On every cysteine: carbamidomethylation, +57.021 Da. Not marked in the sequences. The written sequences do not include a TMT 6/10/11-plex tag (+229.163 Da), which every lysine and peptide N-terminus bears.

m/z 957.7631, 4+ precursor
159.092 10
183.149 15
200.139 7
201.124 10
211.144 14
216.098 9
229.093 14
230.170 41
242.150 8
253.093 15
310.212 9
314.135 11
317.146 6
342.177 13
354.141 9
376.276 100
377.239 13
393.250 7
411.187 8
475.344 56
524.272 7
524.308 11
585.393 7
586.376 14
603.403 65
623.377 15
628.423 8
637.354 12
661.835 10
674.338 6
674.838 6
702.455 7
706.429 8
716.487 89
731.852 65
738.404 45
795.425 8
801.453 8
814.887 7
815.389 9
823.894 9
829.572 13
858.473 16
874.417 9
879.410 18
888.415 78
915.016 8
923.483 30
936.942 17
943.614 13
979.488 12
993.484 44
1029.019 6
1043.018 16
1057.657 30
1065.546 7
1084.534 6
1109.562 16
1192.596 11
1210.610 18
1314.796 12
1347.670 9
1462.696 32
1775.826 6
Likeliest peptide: FFVDGQWTHDPSEPIVTSQLGTVNNIIQVK - 0.99
PTMs: only the fixed ones
Error: -1.7 ppm
Intensity explained: 90%
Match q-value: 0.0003
From protein: 5'-AMP-activated protein kinase subunit beta-1 (PRKAB1, Q9Y478)
Residues: 127-156
Species: Homo sapiens
Neutral mass: 3827.023 Da
Fragment matches: imm(W) at 159.092 | internal PI-CO at 183.149 | internal VT at 201.124 | internal PI at 211.144 | internal SQ at 216.098 | internal NN at 229.093 | intact tag at 230.170 | internal QL at 242.150 | internal HD at 253.093 | internal PIV at 310.212 | internal PSE at 314.135 | internal TSQ at 317.146 | internal NNI at 342.177 | internal THD at 354.141 | y1 at 376.276 | b1 at 377.239 | internal PSEP at 411.187 | y2 at 475.344 | internal PSEPI at 524.272 | b2 at 524.308 | y3-H2O at 585.393 | y3-NH3 at 586.376 | y3 at 603.403 | b3 at 623.377 | b9++ at 674.338 | b9++ iso1 at 674.838 | y4 at 716.487 | b10++ at 731.852 | b4 at 738.404 | b5 at 795.425 | b12-H2O++ at 814.887 | b12-NH3++ at 815.389 | b12++ at 823.894 | y5 at 829.572 | b13-H2O++ at 879.410 | b13++ at 888.415 | b6 at 923.483 | b14++ at 936.942 | y6 at 943.614 | b15++ at 993.484 | b16++ at 1043.018 | y7 at 1057.657 | b17-H2O++ at 1084.534 | b7 at 1109.562 | b8-H2O at 1192.596 | b8 at 1210.610 | y10 at 1314.796 | b9 at 1347.670 | b10 at 1462.696 | b13 at 1775.826

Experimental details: Sample origin: Homo sapiens. Conditions of this sample: material: lung tissue; clinical group: never-smoker lung adenocarcinoma without EGFR or ALK alteration; extract: tryptic peptides, high-pH reversed-phase fraction, global proteome; fraction: 12. Proteolysis: trypsin. Acquired on Q Exactive with HCD.